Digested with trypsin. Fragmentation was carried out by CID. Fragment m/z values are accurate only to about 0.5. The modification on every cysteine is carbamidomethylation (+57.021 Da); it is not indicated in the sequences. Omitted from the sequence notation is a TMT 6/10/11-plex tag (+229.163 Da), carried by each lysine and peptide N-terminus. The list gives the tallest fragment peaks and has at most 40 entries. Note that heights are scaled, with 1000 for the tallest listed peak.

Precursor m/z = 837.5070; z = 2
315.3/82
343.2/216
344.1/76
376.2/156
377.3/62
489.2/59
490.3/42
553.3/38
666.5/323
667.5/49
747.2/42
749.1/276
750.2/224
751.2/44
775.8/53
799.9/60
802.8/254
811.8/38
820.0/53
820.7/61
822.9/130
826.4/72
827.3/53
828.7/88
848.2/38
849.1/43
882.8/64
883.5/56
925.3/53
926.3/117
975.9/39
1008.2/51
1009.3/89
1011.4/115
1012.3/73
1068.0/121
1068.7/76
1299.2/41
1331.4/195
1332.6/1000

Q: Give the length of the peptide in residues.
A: Peptide length = 10 residues.

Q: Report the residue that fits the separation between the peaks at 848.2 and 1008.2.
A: A gap of 160.0 fits cysteine (C) with carbamidomethylation, residue mass 160.0.

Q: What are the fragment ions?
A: 376.2 -> y(1), 749.1 -> y(4), 848.2 -> y(5), 1008.2 -> y(6), 1331.4 -> y(9), 343.2 -> b(1), 553.3 -> b(3), 666.5 -> b(4), 826.4 -> b(5), 315.3 -> a(1), 828.7 -> parent-H2O^2, 667.5 -> b(4) isotope

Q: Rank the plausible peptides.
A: {"IPLLCVPFEK": "confident, 99%"}

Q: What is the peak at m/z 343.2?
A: The annotation at m/z 343.2 is b(1), which stands for the first residue (I), charge 1+.